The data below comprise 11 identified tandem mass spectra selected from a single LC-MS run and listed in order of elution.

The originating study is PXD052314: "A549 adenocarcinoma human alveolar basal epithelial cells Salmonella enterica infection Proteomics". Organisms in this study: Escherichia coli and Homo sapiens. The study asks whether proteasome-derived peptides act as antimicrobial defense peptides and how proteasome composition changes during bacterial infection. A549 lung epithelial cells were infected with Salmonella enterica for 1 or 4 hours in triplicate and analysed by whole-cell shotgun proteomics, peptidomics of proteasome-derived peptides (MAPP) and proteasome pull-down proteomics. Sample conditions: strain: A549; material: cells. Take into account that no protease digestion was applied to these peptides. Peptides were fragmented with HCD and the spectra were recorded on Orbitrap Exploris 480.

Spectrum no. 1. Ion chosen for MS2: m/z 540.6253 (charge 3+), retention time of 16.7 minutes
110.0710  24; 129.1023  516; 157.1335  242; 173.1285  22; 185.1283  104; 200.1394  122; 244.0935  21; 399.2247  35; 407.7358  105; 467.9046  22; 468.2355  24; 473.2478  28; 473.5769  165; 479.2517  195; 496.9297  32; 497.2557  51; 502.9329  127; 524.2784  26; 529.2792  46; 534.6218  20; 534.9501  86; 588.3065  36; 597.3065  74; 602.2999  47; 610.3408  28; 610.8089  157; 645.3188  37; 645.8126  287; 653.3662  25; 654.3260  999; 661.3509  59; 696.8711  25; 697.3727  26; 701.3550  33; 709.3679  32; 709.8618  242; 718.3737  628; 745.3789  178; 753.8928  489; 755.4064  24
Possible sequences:
1. LAKSYNEQRIRQN	99%
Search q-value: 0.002
Peaks accounted for: 157.1335 [a2], 185.1283 [b2], 200.1394 [internal AK], 244.0935 [y2-NH3], 399.2247 [y6-NH3(2+)], 407.7358 [y6(2+)], 479.2517 [y11(3+)], 502.9329 [y12(3+)], 529.2792 [y8(2+)], 534.6218 [precursor-H2O(3+)], 534.9501 [precursor-NH3(3+)], 602.2999 [y9-NH3(2+)], 610.8089 [y9(2+)], 645.3188 [y10-H2O(2+)], 645.8126 [y10-NH3(2+)], 654.3260 [y10(2+)], 709.3679 [y11-H2O(2+)], 709.8618 [y11-NH3(2+)], 718.3737 [y11(2+)], 745.3789 [y12-NH3(2+)], 753.8928 [y12(2+)]

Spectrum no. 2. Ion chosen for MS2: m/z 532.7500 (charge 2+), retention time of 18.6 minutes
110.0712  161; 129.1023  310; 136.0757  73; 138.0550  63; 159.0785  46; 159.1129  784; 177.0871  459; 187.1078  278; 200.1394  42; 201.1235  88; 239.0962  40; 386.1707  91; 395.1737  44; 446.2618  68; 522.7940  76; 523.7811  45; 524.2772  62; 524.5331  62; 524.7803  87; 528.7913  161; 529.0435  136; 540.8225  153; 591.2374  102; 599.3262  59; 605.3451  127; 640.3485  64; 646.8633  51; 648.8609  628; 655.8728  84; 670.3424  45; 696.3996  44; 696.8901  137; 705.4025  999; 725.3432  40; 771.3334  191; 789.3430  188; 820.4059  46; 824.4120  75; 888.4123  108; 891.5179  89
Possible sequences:
1. AM(ox)KEDPTVSA	90%
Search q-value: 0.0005; Protein: Glutathione S-transferase omega-1 (GSTO1, P78417)
Peaks accounted for: 159.0785 [y2-H2O], 177.0871 [y2], 386.1707 [b7-H2O(2+)], 395.1737 [b7(2+)], 591.2374 [b5], 725.3432 [b7-CH4SO], 771.3334 [b7-H2O], 789.3430 [b7], 824.4120 [b8-CH4SO], 888.4123 [b8]

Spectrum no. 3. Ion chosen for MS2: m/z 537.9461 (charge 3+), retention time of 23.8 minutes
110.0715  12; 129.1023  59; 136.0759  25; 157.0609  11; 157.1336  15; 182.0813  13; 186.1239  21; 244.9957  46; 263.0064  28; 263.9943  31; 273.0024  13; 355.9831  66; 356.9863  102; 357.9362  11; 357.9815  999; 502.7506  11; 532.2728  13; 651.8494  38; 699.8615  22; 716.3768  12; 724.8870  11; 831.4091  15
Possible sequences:
1. NVGEYRREAVKQY	90%
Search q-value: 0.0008; Protein: 6-phosphofructo-2-kinase/fructose-2,6-bisphosphatase 3 (PFKFB3, Q16875)
Peaks accounted for: 136.0759 [Imm-Y], 182.0813 [y1], 186.1239 [a2], 502.7506 [b8(2+)], 532.2728 [precursor-NH3(3+)], 651.8494 [b11(2+)], 699.8615 [y11(2+)]

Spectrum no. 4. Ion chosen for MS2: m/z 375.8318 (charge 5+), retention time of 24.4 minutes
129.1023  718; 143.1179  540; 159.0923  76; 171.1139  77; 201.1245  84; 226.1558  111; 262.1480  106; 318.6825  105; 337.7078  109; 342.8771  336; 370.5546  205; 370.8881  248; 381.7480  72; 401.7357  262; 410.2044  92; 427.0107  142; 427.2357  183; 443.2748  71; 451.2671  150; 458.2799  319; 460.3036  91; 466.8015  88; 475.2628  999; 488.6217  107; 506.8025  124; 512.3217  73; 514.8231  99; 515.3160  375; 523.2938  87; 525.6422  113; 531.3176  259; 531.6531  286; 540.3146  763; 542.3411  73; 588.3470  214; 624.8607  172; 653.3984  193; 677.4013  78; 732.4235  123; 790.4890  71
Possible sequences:
1. GIIKSKGYILQAKRRGS	99%
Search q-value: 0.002; Protein: Glutamate--cysteine ligase regulatory subunit (GCLM, P48507)
Peaks accounted for: 143.1179 [a2], 171.1139 [b2], 337.7078 [y6(2+)], 401.7357 [y7(2+)], 458.2799 [y8(2+)], 488.6217 [y13(3+)], 514.8231 [y9(2+)], 531.3176 [y14(3+)], 531.6531 [y14(3+) isotope], 624.8607 [y11(2+)], 732.4235 [y13(2+)]

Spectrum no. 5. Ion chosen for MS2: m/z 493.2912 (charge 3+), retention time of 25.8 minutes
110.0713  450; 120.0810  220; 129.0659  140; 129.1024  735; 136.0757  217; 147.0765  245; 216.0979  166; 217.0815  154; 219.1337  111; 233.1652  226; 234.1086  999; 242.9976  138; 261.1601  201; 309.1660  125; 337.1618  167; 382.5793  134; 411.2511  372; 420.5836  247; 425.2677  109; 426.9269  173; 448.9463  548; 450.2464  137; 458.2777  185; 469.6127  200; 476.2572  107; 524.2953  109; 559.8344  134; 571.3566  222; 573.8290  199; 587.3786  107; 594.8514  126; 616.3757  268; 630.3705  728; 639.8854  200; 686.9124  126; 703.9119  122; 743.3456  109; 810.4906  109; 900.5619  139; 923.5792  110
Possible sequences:
1. AGAHLQGGAKRVIIS	99%
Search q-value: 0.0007; Protein: Glyceraldehyde-3-phosphate dehydrogenase (GAPDH, P04406)
Peaks accounted for: 110.0713 [Imm-H], 129.0659 [b2], 219.1337 [y2], 309.1660 [a4], 337.1618 [b4], 426.9269 [y12(3+)], 450.2464 [b5], 469.6127 [y14(3+)], 524.2953 [b11(2+)], 571.3566 [y11(2+)], 573.8290 [b12(2+)], 630.3705 [b13(2+)], 639.8854 [y12(2+)], 686.9124 [b14(2+)], 703.9119 [y14(2+)], 900.5619 [y9]

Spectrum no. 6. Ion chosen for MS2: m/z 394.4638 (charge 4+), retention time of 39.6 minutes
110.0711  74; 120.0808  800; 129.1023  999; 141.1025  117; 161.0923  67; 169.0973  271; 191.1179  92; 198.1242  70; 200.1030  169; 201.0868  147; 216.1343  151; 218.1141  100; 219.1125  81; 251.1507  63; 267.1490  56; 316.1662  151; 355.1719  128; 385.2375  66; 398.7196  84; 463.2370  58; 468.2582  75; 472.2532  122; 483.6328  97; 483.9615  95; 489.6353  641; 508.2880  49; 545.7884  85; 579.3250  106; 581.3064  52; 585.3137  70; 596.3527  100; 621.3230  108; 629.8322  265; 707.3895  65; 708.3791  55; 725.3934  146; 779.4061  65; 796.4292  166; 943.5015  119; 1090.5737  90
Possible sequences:
1. TSKPAFFAEKLHQA	99%
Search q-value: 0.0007; Protein: Annexin A1 (ANXA1, P04083)
Peaks accounted for: 110.0711 [Imm-H], 120.0808 [Imm-F], 141.1025 [internal PA-CO], 161.0923 [a2], 169.0973 [internal PA], 191.1179 [internal AF-CO], 198.1242 [internal SK-H2O], 200.1030 [y2-H2O], 201.0868 [y2-NH3], 216.1343 [internal SK], 218.1141 [y2], 219.1125 [internal AF], 251.1507 [internal LH], 316.1662 [internal PAF], 355.1719 [y3], 398.7196 [y7(2+)], 463.2370 [internal PAFF], 468.2582 [y4], 472.2532 [y8(2+)], 508.2880 [internal EKLH], 545.7884 [y9(2+)], 579.3250 [y5-NH3], 581.3064 [y10(2+)], 596.3527 [y5], 621.3230 [y11-NH3(2+)], 629.8322 [y11(2+)], 707.3895 [y6-H2O], 725.3934 [y6], 779.4061 [b7], 796.4292 [y7], 943.5015 [y8], 1090.5737 [y9]

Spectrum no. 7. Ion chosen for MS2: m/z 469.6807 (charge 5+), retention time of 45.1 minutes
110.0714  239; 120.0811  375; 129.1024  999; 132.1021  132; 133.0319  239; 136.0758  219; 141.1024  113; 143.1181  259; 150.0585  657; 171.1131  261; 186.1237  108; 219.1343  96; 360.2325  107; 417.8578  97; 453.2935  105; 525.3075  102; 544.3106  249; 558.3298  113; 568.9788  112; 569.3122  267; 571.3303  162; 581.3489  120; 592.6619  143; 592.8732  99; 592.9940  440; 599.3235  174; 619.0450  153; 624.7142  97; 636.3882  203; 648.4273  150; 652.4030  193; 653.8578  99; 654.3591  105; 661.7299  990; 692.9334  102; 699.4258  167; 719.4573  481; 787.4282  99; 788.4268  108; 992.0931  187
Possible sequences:
1. VAAKKTKKSLESINSRLQLVM	90%
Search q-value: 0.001; Protein: Large ribosomal subunit protein eL30 (RPL30, P62888)
Peaks accounted for: 143.1181 [a2], 150.0585 [y1], 171.1131 [b2], 581.3489 [b16(3+)], 592.8732 [b11(2+)], 619.0450 [b17(3+)], 636.3882 [b12(2+)], 661.7299 [b18(3+)], 692.9334 [b13(2+)], 699.4258 [b19(3+)], 992.0931 [b18(2+)]

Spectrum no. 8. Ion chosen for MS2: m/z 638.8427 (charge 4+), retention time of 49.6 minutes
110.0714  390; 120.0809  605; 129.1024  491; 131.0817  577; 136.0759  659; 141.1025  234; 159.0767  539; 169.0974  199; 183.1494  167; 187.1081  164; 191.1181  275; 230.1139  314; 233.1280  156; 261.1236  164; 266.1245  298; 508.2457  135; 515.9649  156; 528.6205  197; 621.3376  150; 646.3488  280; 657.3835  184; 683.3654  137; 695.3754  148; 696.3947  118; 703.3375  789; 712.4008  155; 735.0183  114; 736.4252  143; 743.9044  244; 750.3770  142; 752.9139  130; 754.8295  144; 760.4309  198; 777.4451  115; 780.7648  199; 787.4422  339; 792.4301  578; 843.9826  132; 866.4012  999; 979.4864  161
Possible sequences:
1. HQIELEKPKPIPYIYGSRGPTE	90%
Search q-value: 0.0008; Protein: Glucose-6-phosphate 1-dehydrogenase (G6PD, P11413)
Peaks accounted for: 110.0714 [Imm-H], 136.0759 [Imm-Y], 266.1245 [b2], 621.3376 [b5], 657.3835 [b11(2+)], 703.3375 [y7], 750.3770 [b6], 787.4422 [b13(2+)], 843.9826 [b14(2+)], 866.4012 [y8], 979.4864 [y9]

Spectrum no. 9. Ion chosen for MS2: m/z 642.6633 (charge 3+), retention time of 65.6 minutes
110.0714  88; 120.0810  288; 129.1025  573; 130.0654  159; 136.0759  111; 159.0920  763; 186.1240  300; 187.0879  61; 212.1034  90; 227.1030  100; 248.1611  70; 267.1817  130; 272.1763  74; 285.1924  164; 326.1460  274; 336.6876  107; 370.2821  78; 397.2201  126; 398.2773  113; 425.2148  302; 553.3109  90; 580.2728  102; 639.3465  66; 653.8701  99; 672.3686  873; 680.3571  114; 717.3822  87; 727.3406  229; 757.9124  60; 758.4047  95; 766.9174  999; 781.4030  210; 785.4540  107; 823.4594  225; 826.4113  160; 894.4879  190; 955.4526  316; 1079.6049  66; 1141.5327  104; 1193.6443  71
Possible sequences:
1. KNSSYFVEWIPNNVKT	90%
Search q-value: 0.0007
Peaks accounted for: 120.0810 [Imm-F], 136.0759 [Imm-Y], 159.0920 [Imm-W], 248.1611 [y2], 326.1460 [internal PNN], 336.6876 [y6(2+)], 425.2148 [internal PNNV], 553.3109 [internal PNNVK], 580.2728 [b5], 672.3686 [y6], 727.3406 [b6], 785.4540 [y7], 826.4113 [b7], 955.4526 [b8], 1141.5327 [b9]

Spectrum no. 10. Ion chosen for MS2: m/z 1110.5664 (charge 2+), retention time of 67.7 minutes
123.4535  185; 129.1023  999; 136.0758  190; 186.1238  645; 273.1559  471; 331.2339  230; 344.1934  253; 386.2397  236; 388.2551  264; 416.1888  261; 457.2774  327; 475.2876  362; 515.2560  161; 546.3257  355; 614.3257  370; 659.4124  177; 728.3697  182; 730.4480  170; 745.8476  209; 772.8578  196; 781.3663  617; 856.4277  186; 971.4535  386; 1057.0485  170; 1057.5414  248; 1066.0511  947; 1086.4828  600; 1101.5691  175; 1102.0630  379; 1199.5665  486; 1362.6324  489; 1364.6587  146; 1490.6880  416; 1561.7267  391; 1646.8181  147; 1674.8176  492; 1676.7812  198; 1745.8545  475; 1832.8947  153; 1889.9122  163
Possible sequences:
1. SRGDVVNQDDLYQALASGKIA	99%
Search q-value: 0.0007; Protein: Glyoxylate reductase/hydroxypyruvate reductase (GRHPR, Q9UBQ7)
Peaks accounted for: 136.0758 [Imm-Y], 186.1238 [internal GK], 273.1559 [internal SGK], 331.2339 [y3], 344.1934 [internal ASGK], 386.2397 [internal SGKI], 388.2551 [y4], 416.1888 [b4], 457.2774 [y5-H2O], 475.2876 [y5], 515.2560 [b5], 546.3257 [y6], 614.3257 [b6], 659.4124 [y7], 728.3697 [b7], 730.4480 [y8], 745.8476 [b13(2+)], 772.8578 [b14-NH3(2+)], 781.3663 [b14(2+)], 856.4277 [b8], 971.4535 [b9], 1057.0485 [b20-H2O(2+)], 1057.5414 [b20-NH3(2+)], 1066.0511 [b20(2+)], 1086.4828 [b10], 1101.5691 [precursor-H2O(2+)], 1102.0630 [precursor-NH3(2+)], 1199.5665 [b11], 1362.6324 [b12], 1490.6880 [b13], 1561.7267 [b14], 1646.8181 [a15], 1674.8176 [b15], 1745.8545 [b16], 1832.8947 [b17], 1889.9122 [b18]

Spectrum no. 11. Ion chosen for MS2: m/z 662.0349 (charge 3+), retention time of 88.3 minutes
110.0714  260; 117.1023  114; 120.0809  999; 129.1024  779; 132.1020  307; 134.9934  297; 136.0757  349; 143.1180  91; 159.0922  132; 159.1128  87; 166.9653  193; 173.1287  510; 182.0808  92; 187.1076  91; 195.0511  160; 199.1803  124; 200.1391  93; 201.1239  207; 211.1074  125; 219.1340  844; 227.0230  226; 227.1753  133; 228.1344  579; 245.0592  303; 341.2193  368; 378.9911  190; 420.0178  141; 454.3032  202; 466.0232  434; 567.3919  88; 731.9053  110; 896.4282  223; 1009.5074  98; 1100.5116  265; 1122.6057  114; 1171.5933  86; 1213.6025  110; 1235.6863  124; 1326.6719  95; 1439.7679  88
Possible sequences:
1. VQLLIPRIEDGNNFGVSI	90%
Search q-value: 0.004; Protein: Proteasome activator complex subunit 3 (PSME3, P61289)
Peaks accounted for: 120.0809 [Imm-F], 132.1020 [y1], 200.1391 [a2], 201.1239 [y2-H2O], 211.1074 [b2-NH3], 219.1340 [y2], 228.1344 [b2], 341.2193 [b3], 454.3032 [b4], 567.3919 [b5], 731.9053 [b13(2+)]